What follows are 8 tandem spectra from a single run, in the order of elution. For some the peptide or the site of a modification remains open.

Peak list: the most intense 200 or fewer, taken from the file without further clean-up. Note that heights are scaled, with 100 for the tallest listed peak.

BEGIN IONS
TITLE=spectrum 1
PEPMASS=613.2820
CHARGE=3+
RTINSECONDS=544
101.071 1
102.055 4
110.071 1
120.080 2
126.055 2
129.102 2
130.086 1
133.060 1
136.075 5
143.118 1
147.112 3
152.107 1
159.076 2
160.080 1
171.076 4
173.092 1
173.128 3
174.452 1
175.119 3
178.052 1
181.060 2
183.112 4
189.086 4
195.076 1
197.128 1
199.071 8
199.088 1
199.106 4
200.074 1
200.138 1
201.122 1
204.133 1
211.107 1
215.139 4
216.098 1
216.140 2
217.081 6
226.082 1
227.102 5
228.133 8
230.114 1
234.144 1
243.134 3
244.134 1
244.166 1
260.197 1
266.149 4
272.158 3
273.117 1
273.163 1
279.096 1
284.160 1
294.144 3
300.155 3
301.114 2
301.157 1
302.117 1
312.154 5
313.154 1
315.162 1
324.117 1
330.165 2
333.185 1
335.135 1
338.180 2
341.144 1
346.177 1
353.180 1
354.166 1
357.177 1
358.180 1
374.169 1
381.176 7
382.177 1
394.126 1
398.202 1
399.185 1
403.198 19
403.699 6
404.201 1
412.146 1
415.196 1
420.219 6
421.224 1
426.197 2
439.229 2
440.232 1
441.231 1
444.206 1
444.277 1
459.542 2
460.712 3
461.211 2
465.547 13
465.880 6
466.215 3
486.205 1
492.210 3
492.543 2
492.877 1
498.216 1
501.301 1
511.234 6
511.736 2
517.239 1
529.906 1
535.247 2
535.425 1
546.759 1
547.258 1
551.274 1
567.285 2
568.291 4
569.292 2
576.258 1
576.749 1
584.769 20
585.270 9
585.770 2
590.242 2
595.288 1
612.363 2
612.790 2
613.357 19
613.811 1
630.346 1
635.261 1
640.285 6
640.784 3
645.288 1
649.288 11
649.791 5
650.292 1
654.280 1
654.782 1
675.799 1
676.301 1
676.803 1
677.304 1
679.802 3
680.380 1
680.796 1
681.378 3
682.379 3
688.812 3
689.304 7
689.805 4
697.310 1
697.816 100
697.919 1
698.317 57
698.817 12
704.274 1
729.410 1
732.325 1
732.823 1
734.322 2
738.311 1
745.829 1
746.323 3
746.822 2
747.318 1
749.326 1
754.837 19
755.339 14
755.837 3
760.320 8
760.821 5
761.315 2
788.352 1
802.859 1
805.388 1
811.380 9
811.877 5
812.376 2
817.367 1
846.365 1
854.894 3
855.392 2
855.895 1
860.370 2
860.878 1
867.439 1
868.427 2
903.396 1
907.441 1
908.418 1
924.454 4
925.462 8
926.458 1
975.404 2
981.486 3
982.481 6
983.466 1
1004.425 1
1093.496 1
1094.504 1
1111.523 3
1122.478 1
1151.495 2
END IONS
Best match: ESLNPEFTDNRD[+57.0215]STR (tentative, 40%); alternatively none of these (tentative, 60%)
Matched peaks: 697.82 [y11++] | 698.32 [y11++ iso1] | 584.77 [y9++] | 403.20 [y6++] | 754.84 [y12++] | 755.34 [y12++ iso1] | 698.82 [y11++ iso2] | 649.29 [y10++] | 811.38 [y13++] | 585.27 [y9++ iso1] | 228.13 [LN internal] | 199.07 [b2-H2O] | 689.30 [y11-NH3++] | 403.70 [y6++ iso1] | 511.23 [y8++] | 217.08 [b2] | 640.29 [y10-H2O++] | 227.10 [PE internal] | 312.15 [b3-H2O] | 649.79 [y10++ iso1] | 811.88 [y13++ iso1] | 189.09 [a2] | 689.81 [y11-NH3++ iso1] | 102.06 [a1] | 199.11 [PE-CO internal] | 183.11 [SL-H2O internal] | 755.84 [y12++ iso2] | 746.32 [y12-NH3++] | 175.12 [y1] | 173.13 [SL-CO internal] | 688.81 [y11-H2O++] | 640.78 [y10-H2O++ iso1] | 460.71 [y7++] | 854.89 [y14++] | 426.20 [b4-H2O] | 590.24 [PEFTD internal] | 120.08 [imm F] | 855.39 [y14++ iso1] | 585.77 [y9++ iso2] | 535.25 [y4] | 330.17 [b3] | 1151.50 [y9-NH3] | 461.21 [y7++ iso1] | 511.74 [y8++ iso1] | 746.82 [y12-NH3++ iso1] | 812.38 [y13++ iso2] | 313.15 [b3-H2O iso1] | 444.21 [b4] | 200.14 [LN-CO internal] | 201.12 [SL internal] | 745.83 [y12-H2O++] | 341.14 [NPE internal] | 805.39 [y6] | 315.16 [SLN internal] | 374.17 [PEF internal] | 404.20 [y6++ iso2] | 817.37 [b7] | 802.86 [y13-NH3++] | 747.32 [y12-NH3++ iso2] | 650.29 [y10++ iso2] | 855.90 [y14++ iso2] | 903.40 [y7-NH3] | 200.07 [b2-H2O iso1] | 576.26 [y9-NH3++] | 346.18 [y5++] | 517.24 [y4-H2O]

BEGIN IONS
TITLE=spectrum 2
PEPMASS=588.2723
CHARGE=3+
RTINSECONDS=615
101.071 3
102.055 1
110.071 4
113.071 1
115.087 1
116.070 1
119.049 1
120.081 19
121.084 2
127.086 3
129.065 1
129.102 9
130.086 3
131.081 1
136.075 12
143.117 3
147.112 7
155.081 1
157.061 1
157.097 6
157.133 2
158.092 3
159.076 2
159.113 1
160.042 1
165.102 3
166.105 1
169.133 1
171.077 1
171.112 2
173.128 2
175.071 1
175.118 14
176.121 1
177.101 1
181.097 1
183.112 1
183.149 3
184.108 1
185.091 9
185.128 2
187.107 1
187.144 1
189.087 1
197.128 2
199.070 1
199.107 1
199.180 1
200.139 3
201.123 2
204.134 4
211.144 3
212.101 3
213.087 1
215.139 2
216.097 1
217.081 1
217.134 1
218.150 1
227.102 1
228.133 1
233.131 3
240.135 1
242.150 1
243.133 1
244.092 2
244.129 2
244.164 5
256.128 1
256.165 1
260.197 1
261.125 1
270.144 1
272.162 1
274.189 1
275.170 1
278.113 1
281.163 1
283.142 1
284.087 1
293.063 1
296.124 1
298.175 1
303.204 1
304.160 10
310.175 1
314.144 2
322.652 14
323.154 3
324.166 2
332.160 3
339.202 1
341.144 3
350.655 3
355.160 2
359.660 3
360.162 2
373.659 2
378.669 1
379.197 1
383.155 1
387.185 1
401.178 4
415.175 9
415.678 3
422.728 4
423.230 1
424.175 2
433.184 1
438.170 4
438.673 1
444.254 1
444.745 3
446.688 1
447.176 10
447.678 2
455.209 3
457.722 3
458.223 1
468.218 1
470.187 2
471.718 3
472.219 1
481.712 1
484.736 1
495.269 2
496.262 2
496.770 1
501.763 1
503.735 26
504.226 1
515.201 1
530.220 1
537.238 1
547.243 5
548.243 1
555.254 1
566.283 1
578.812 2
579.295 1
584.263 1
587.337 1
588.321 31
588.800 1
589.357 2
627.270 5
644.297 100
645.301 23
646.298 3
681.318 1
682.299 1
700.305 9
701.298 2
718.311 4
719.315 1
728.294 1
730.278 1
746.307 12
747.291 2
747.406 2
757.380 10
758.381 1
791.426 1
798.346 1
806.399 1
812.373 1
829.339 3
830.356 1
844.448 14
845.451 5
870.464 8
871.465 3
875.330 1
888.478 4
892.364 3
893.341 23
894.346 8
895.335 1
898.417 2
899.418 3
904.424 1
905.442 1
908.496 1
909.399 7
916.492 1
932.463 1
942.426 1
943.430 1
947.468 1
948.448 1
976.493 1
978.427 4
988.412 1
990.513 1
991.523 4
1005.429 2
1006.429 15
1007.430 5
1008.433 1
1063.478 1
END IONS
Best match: SVHGSS[+27.9949]YM[+15.9949]LLPNEER (speculative, 35%); alternatively SVHGS[+27.9949]SYM[+15.9949]LLPNEER (speculative, 35%); alternatively [+27.9949]-SVHGSSYM[+15.9949]LLPNEER (speculative, 20%); alternatively none of these (speculative, 10%)
Localization is not certain.
Matched peaks, taking the likeliest candidate: 644.30 [y5] | 645.30 [y5 iso1] | 893.34 [b8] | 1006.43 [b9] | 175.12 [y1] | 322.65 [y5++] | 746.31 [b7] | 136.08 [imm Y] | 304.16 [y2] | 447.18 [b8++] | 757.38 [y6] | 870.46 [y7] | 894.35 [b8 iso1] | 627.27 [y5-NH3] | 1007.43 [b9 iso1] | 547.24 [y4] | 978.43 [a9] | 718.31 [a7] | 110.07 [imm H] | 438.17 [b8-H2O++] | 212.10 [PN internal] | 871.47 [y7 iso1] | 341.14 [PNE internal] | 829.34 [b8-CH4SO] | 183.15 [LP-CO internal] | 233.13 [M[+15.9949]L-CO internal] | 158.09 [y1-NH3] | 646.30 [y5 iso2] | 323.15 [y5++ iso1] | 211.14 [LP internal] | 324.17 [b3] | 447.68 [b8++ iso1] | 373.66 [b7++] | 470.19 [PNEE internal] | 244.09 [NE internal] | 159.11 [a2] | 102.06 [imm E] | 758.38 [y6 iso1] | 530.22 [y4-NH3] | 719.32 [a7 iso1] | 379.20 [y6++] | 261.13 [M[+15.9949]L internal] | 548.24 [y4 iso1] | 468.22 [b5] | 187.11 [b2] | 943.43 [b9-CH4SO iso1] | 438.67 [b8-H2O++ iso1] | 728.29 [b7-H2O] | 184.11 [PN-CO internal] | 875.33 [b8-H2O] | 988.41 [b9-H2O] | 942.43 [b9-CH4SO] | 1008.43 [b9 iso2] | 216.10 [NE-CO internal] | 176.12 [y1 iso1]

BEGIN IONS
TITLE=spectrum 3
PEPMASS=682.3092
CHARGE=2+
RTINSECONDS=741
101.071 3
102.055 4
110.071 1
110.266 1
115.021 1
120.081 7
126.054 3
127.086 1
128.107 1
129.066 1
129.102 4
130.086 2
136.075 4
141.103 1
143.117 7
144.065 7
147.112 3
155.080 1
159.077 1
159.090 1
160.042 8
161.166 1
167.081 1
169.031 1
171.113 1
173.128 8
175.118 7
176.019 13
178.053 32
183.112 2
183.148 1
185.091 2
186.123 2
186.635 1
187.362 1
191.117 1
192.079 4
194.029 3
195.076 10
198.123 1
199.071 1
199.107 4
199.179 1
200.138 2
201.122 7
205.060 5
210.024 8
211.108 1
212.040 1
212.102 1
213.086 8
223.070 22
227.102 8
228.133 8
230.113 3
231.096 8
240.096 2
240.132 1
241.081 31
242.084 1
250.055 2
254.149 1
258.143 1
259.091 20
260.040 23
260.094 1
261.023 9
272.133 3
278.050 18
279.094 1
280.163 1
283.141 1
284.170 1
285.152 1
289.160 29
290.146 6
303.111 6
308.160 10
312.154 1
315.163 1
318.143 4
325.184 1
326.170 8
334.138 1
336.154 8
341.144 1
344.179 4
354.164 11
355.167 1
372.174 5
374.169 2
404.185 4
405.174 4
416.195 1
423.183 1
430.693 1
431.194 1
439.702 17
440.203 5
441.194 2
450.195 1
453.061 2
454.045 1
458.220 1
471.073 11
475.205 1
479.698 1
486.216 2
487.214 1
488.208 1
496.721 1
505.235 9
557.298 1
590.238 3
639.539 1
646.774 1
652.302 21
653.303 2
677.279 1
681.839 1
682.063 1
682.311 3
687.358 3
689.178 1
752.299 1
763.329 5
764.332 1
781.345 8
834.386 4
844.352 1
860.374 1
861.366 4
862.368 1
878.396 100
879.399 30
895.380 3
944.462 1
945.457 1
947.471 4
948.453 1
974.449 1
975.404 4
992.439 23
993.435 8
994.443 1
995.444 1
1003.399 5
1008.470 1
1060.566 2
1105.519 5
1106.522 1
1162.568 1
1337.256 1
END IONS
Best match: [+42.0106]-ESLNPEFTDNR (good, 85%); alternatively none of these (speculative, 15%)
Modified residues: acetylation on the N-terminus
Matched peaks: 878.40 [y7] | 241.08 [b2-H2O] | 879.40 [y7 iso1] | 289.16 [y2] | 992.44 [y8] | 652.30 [y5] | 259.09 [b2] | 439.70 [y7++] | 354.16 [b3-H2O] | 505.24 [y4] | 781.35 [y6] | 993.44 [y8 iso1] | 173.13 [SL-CO internal] | 228.13 [LN internal] | 227.10 [PE internal] | 231.10 [a2] | 201.12 [SL internal] | 144.07 [a1] | 120.08 [imm F] | 175.12 [y1] | 1105.52 [y9] | 440.20 [y7++ iso1] | 763.33 [y6-H2O] | 372.17 [b3] | 199.11 [PE-CO internal] | 344.18 [a3] | 861.37 [y7-NH3] | 404.19 [y3] | 318.14 [y5-NH3++] | 102.06 [imm E] | 975.40 [y8-NH3] | 682.31 [prec++] | 272.13 [y2-NH3] | 374.17 [PEF internal] | 653.30 [y5 iso1] | 486.22 [b4] | 183.11 [SL-H2O internal] | 200.14 [LN-CO internal] | 242.08 [b2-H2O iso1] | 994.44 [y8 iso2] | 430.69 [y7-H2O++] | 355.17 [b3-H2O iso1] | 488.21 [y4-NH3] | 862.37 [y7-NH3 iso1] | 341.14 [NPE internal] | 1106.52 [y9 iso1] | 764.33 [y6-H2O iso1] | 995.44 [y8 iso3] | 458.22 [a4] | 212.10 [NP internal] | 496.72 [y8++] | 325.18 [LNP internal] | 315.16 [SLN internal] | 431.19 [y7-H2O++ iso1] | 260.09 [b2 iso1]

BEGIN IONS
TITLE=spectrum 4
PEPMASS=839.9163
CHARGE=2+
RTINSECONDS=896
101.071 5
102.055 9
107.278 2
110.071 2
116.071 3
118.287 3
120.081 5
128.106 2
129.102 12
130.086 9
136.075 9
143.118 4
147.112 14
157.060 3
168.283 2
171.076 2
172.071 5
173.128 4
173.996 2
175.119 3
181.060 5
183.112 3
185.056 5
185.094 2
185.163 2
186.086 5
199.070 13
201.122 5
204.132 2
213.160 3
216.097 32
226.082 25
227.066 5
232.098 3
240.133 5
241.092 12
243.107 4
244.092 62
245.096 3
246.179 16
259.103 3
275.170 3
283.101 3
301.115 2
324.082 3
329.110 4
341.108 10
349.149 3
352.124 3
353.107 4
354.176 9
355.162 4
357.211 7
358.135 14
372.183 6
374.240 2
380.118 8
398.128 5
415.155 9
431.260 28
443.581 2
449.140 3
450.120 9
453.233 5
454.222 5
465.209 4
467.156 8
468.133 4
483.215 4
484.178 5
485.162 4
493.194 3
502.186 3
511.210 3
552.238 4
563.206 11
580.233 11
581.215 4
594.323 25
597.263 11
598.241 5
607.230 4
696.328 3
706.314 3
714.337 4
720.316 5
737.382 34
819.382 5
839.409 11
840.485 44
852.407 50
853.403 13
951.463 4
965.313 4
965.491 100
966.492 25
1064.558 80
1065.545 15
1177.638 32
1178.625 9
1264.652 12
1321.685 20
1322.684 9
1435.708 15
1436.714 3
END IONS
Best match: NENGSLVLDE[+14.0157]YGQVK (good, 90%)
Modified residues: methylation on E10
Matched peaks: 965.49 [y8] | 1064.56 [y9] | 244.09 [b2] | 852.41 [y7] | 737.38 [y6] | 216.10 [a2] | 1177.64 [y10] | 431.26 [y4] | 226.08 [b2-H2O] | 594.32 [y5] | 966.49 [y8 iso1] | 1321.69 [y12] | 246.18 [y2] | 147.11 [y1] | 358.14 [b3] | 853.40 [y7 iso1] | 129.10 [y1-H2O] | 241.09 [NGS-H2O internal] | 597.26 [b6-H2O] | 341.11 [b3-NH3] | 130.09 [y1-NH3] | 415.16 [b4] | 102.06 [imm E] | 136.08 [imm Y] | 1322.68 [y12 iso1] | 357.21 [y3-NH3] | 201.12 [SL internal] | 598.24 [b6-NH3] | 101.07 [imm Q] | 172.07 [NG internal] | 484.18 [b5-H2O] | 398.13 [b4-NH3] | 227.07 [b2-NH3] | 186.09 [GQ internal] | 485.16 [b5-NH3] | 714.34 [b7] | 173.13 [SL-CO internal] | 502.19 [b5] | 349.15 [YGQ internal] | 696.33 [b7-H2O] | 213.16 [LV internal] | 283.10 [ENG-H2O internal] | 259.10 [NGS internal] | 245.10 [b2 iso1] | 183.11 [SL-H2O internal] | 374.24 [y3] | 301.12 [ENG internal] | 185.16 [LV-CO internal]

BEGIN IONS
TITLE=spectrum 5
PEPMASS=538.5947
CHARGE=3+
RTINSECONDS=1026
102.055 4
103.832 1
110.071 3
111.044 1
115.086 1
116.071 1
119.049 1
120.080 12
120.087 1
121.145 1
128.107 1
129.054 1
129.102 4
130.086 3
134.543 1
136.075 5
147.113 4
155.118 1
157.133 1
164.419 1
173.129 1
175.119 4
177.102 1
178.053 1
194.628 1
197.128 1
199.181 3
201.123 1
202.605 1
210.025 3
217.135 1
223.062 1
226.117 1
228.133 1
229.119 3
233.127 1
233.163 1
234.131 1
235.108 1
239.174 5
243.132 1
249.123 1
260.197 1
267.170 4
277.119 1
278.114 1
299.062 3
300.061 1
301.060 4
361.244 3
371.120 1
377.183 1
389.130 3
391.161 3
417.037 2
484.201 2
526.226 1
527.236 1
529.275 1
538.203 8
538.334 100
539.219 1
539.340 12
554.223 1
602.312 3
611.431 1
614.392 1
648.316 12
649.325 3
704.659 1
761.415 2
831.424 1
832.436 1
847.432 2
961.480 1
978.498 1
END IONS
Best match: FENYVEALGS[+27.9949]DTIK (good, 85%); alternatively none of these (speculative, 15%)
Modified residues: formylation on S10
Matched peaks: 120.08 [imm F] | 648.32 [y6] | 136.08 [imm Y] | 147.11 [y1] | 129.10 [y1-H2O] | 102.06 [imm E] | 649.33 [y6 iso1] | 130.09 [y1-NH3] | 361.24 [y3] | 391.16 [b3] | 389.13 [GS[+27.9949]DT internal] | 761.42 [y7] | 277.12 [b2] | 249.12 [a2] | 554.22 [b4] | 526.23 [a4] | 377.18 [NYV internal] | 260.20 [y2] | 961.48 [y9]

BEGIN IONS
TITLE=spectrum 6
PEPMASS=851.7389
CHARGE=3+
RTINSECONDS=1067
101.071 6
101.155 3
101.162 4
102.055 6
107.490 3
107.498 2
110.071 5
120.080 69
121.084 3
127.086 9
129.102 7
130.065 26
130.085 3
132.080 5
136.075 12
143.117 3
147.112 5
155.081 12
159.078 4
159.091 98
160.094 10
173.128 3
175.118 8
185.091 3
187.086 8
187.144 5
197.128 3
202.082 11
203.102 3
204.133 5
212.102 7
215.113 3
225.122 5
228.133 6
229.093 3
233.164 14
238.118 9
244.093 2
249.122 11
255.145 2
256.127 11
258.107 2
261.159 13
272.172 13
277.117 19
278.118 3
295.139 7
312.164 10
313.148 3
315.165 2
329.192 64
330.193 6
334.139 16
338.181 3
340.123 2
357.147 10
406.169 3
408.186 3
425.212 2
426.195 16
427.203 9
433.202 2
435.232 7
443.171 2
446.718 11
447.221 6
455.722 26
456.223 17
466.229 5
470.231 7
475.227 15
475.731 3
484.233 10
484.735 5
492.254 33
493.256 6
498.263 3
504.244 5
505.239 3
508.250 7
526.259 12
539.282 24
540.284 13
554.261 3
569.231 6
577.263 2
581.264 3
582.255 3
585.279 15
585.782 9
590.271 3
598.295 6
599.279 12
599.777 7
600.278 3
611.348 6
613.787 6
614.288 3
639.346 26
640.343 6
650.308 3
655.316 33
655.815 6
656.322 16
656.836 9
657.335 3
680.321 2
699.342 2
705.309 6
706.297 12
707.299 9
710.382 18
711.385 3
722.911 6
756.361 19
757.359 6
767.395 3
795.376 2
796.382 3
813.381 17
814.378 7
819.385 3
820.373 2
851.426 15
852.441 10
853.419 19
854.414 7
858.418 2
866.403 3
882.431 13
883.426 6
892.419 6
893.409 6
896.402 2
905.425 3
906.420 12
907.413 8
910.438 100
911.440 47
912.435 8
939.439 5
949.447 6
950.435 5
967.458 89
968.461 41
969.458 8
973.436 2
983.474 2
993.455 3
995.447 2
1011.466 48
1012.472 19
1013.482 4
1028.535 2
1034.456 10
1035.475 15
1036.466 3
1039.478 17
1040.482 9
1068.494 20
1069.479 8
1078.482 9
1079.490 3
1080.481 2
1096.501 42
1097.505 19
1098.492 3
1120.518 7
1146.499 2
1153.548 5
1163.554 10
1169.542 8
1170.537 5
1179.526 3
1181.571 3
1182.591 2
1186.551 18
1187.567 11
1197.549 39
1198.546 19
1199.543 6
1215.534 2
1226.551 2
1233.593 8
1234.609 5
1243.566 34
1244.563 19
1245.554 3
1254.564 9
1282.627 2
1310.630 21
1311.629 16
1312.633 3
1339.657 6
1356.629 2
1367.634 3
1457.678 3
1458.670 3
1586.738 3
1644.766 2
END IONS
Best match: unidentified

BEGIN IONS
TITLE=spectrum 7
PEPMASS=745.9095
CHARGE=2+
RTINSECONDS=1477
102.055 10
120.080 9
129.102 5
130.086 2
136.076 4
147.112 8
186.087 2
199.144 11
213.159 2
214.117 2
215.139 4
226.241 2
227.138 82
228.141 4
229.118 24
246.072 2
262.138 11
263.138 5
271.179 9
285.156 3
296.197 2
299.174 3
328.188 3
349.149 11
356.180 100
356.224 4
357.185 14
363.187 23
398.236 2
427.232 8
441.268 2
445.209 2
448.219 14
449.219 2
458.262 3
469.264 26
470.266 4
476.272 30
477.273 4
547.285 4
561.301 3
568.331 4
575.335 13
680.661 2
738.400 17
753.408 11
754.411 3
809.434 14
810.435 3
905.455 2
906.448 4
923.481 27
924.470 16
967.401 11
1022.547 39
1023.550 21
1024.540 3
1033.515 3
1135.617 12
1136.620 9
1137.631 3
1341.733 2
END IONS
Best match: [+27.9949]-VVEIVNAYVLTDK (good, 90%)
Modified residues: formylation on the N-terminus
Matched peaks: 356.18 [b3] | 227.14 [b2] | 1022.55 [y9] | 476.27 [y4] | 923.48 [y8] | 469.26 [b4] | 229.12 [VE internal] | 363.19 [y3] | 1023.55 [y9 iso1] | 738.40 [y6] | 448.22 [VNAY internal] | 809.43 [y7] | 357.19 [b3 iso1] | 575.34 [y5] | 1135.62 [y10] | 349.15 [NAY internal] | 753.41 [b7] | 199.14 [a2] | 262.14 [y2] | 102.06 [imm E] | 1136.62 [y10 iso1] | 147.11 [y1] | 129.10 [y1-H2O] | 263.14 [YV internal] | 477.27 [y4 iso1] | 470.27 [b4 iso1] | 215.14 [LT internal] | 228.14 [b2 iso1] | 568.33 [b5] | 906.45 [y8-NH3] | 136.08 [imm Y] | 328.19 [a3] | 810.44 [y7 iso1] | 285.16 [VNA internal] | 458.26 [y4-H2O] | 1137.63 [y10 iso2] | 754.41 [b7 iso1] | 130.09 [y1-NH3] | 398.24 [IVNA internal] | 449.22 [VNAY internal iso1] | 214.12 [VN internal] | 186.09 [NA internal] | 213.16 [IV internal] | 441.27 [a4]

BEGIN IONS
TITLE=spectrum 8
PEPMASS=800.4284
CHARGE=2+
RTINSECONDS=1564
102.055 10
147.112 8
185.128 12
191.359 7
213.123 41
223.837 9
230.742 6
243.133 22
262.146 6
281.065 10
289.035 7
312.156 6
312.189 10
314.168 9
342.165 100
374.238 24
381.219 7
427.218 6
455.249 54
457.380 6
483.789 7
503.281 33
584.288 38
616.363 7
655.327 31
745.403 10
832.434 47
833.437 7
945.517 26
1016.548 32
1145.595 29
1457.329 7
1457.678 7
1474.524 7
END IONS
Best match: [+27.9949]-AIEIEALSEIENLK (good, 90%)
Modified residues: formylation on the N-terminus
Matched peaks: 342.17 [b3] | 455.25 [b4] | 832.43 [y7] | 213.12 [b2] | 584.29 [b5] | 503.28 [y4] | 1016.55 [y9] | 655.33 [b6] | 1145.60 [y10] | 945.52 [y8] | 374.24 [y3] | 243.13 [IE internal] | 185.13 [a2] | 102.06 [imm E] | 745.40 [y6] | 314.17 [a3] | 147.11 [y1] | 833.44 [y7 iso1] | 616.36 [y5]

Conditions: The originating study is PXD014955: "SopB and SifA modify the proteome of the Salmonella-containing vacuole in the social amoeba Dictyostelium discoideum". The study covers Dictyostelium discoideum and Salmonella enterica subsp. enterica serovar Typhimurium str. 14028S. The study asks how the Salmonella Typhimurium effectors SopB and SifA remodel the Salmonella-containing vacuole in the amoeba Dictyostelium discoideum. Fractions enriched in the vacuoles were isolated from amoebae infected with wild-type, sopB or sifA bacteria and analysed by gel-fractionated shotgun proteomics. The peptides come from proteins digested with trypsin. Measured on Q Exactive (HCD).